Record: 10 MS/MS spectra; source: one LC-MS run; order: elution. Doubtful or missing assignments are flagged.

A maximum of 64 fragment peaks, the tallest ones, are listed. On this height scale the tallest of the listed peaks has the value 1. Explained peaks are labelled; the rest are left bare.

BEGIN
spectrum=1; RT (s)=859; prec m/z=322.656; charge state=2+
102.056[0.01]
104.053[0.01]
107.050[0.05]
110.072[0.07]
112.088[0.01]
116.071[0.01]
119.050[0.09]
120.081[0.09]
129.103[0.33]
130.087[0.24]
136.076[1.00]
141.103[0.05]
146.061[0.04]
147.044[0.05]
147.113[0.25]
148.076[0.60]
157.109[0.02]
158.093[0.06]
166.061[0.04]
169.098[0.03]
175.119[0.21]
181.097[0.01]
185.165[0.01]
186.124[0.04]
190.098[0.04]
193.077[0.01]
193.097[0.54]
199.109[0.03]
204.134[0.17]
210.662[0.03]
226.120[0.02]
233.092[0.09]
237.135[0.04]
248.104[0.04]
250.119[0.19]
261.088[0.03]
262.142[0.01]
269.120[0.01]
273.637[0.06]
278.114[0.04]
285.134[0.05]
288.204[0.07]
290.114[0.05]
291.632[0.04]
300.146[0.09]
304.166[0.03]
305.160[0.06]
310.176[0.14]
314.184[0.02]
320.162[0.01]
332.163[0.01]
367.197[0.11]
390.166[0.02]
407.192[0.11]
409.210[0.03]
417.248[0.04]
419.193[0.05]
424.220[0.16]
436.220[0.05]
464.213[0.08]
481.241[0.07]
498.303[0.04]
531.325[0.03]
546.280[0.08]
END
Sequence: unassigned

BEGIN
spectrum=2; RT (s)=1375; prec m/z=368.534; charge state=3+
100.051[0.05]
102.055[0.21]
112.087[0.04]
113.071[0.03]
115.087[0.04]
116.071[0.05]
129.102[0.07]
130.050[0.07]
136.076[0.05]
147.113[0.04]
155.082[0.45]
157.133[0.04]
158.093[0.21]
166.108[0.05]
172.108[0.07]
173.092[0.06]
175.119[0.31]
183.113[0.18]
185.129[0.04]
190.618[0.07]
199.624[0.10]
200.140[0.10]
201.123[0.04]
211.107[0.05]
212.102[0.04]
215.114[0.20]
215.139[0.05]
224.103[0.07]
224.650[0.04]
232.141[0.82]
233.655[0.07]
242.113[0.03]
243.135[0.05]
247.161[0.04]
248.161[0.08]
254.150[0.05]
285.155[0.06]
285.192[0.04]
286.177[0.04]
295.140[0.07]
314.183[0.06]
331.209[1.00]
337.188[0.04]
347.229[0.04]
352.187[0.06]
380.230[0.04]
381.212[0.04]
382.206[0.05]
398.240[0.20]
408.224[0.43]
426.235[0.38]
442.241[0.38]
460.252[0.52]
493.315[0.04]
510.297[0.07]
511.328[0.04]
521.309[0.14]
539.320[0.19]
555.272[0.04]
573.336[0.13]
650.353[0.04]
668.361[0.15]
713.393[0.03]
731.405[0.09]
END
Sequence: none found

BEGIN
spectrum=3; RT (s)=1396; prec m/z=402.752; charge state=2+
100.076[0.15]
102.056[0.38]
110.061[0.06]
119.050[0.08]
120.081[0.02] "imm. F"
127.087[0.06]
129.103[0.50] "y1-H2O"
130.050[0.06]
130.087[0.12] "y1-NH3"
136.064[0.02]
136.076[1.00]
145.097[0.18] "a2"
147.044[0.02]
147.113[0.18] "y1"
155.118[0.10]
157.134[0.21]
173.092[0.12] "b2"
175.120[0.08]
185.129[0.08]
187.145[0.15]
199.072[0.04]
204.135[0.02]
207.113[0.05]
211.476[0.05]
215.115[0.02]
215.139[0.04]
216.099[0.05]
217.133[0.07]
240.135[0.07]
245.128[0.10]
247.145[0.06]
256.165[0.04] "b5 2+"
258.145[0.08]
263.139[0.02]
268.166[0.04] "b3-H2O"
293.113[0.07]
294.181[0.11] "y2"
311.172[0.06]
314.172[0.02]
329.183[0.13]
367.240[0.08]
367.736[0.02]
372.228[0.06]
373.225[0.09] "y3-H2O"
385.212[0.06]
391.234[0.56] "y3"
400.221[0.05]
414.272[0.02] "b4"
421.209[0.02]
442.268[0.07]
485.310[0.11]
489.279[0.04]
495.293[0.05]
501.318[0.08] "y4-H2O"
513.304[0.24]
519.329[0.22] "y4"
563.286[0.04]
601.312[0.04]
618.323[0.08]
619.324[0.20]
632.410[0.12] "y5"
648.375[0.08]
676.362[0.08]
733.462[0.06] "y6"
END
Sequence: ATIKPFK (98%)
Mods: none | Theoretical neutral mass: 803.4905 Da | Matched intensity: 34% | Backbone bonds with an ion: 6 of 6 | From protein: SpoOJ/ParA/ParB/repB family protein (CD630_09960, Q18AJ7) | Residues whose order the peaks leave open: none

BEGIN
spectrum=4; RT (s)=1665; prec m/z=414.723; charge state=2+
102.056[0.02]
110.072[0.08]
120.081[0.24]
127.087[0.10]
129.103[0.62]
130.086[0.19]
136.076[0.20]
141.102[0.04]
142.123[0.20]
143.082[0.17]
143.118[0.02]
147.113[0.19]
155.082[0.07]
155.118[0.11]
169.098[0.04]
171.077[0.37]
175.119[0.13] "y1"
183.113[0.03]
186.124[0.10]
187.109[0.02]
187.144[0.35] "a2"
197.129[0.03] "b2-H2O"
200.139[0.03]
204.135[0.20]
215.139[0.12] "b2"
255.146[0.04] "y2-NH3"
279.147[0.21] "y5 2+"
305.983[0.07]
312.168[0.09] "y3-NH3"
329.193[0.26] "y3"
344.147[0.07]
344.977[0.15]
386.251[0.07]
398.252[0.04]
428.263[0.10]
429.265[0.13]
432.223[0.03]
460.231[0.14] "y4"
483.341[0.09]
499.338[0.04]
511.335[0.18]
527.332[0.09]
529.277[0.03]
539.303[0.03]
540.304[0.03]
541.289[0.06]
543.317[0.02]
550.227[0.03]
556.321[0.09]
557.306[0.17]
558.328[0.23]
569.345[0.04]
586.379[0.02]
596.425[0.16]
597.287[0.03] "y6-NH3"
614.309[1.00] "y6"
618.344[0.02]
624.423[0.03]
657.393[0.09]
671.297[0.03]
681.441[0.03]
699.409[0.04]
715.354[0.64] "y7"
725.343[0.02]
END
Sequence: ITGPMGPR (98%)
Mods: none | Theoretical neutral mass: 827.4324 Da | Matched intensity: 36% | Backbone bonds with an ion: 6 of 7 | From protein: Exosporium glycoprotein (bclA1, Q18D69) | Residues whose order the peaks leave open: G6-P7

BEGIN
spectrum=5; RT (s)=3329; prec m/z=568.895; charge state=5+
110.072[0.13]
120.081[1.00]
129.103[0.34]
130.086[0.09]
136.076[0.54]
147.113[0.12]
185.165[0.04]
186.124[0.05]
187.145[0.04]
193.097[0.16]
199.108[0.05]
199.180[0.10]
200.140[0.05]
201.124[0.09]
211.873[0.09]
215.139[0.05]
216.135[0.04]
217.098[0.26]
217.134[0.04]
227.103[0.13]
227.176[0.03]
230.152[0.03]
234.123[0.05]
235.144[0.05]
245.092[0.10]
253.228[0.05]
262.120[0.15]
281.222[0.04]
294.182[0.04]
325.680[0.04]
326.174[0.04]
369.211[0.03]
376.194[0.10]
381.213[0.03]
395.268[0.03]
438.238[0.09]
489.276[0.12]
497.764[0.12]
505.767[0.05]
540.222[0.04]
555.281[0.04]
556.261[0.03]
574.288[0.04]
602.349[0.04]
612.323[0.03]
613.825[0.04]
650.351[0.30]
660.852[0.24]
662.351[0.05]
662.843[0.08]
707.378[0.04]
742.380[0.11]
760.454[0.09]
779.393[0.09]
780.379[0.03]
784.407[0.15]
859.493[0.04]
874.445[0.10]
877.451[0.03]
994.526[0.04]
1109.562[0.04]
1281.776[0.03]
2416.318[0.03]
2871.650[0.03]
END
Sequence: no confident match

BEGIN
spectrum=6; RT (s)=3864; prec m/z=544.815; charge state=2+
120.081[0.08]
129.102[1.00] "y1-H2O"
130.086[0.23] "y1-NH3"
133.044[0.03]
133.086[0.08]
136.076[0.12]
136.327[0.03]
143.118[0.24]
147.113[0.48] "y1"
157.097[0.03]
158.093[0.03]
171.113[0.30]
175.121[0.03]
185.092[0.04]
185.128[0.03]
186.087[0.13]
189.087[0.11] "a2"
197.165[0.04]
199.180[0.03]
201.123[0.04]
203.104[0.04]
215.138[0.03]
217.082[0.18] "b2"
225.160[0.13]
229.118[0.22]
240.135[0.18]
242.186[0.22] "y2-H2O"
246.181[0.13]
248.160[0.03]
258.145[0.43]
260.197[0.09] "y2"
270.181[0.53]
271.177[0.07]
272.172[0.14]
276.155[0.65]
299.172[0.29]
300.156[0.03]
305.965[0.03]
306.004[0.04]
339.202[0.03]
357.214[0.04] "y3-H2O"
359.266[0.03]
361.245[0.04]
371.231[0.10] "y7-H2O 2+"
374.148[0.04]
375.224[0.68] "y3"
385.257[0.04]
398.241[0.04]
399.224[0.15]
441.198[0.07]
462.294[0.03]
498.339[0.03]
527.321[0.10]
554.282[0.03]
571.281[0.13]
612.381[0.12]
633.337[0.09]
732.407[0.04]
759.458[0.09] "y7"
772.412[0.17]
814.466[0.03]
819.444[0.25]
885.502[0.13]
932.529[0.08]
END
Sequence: SEIAIVTDLK (35%)

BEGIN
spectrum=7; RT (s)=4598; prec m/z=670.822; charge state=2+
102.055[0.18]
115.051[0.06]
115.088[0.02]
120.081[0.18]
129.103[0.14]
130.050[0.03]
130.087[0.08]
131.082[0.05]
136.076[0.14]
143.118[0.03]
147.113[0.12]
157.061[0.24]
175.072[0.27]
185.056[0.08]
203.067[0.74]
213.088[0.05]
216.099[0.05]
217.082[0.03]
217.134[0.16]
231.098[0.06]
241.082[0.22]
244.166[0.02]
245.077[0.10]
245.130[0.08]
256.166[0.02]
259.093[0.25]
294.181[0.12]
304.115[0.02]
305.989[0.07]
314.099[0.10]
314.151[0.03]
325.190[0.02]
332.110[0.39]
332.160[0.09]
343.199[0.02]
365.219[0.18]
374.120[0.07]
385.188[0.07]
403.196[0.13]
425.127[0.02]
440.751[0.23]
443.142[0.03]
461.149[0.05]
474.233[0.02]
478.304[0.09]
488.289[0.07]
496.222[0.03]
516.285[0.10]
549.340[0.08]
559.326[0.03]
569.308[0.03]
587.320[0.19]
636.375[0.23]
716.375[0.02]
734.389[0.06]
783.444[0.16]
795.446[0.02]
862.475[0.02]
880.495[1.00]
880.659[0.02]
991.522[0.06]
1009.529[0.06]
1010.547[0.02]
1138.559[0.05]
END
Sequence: no reliable match

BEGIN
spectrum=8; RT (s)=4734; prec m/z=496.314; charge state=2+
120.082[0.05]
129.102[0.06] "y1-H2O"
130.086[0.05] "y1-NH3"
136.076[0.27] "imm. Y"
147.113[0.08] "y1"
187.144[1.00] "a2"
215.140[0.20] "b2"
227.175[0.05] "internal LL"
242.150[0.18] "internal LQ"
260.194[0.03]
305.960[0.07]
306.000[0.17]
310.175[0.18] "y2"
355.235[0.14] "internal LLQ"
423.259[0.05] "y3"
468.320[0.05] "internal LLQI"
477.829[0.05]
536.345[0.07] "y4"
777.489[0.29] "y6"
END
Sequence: TLLQILYK (95%)
Mods: none | Theoretical neutral mass: 990.6114 Da | Matched intensity: 88% | Backbone bonds with an ion: 5 of 7 | From protein: DUF3791 domain-containing protein (CD630_31563, F3Y652) | Residues whose order the peaks leave open: T1-L2, L3-Q4

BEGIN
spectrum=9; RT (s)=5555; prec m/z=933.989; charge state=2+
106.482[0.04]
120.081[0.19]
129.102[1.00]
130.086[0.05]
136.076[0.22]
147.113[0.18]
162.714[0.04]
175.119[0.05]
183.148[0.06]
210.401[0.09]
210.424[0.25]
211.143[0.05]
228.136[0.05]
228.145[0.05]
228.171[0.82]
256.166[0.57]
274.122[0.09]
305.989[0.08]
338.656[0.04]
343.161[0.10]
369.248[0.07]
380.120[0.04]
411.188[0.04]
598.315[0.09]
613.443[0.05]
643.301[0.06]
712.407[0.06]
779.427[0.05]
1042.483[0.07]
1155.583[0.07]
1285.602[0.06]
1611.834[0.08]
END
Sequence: no peptide assigned

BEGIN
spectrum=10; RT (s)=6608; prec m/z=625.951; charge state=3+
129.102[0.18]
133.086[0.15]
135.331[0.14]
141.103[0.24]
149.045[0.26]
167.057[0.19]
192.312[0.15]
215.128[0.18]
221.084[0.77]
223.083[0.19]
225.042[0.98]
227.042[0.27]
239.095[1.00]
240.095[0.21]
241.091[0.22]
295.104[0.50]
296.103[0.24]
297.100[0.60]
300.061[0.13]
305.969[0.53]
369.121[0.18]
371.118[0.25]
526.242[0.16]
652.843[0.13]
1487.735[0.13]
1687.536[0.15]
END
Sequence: no confident match

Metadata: Species of origin: Clostridioides difficile 630. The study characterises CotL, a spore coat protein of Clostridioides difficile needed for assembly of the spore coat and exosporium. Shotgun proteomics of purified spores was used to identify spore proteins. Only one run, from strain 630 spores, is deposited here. Sample details: strain: 630; material: spores; extract: total spore proteins, urea 8 M. Proteins were digested with trypsin. Acquisition: HCD on Q Exactive HF.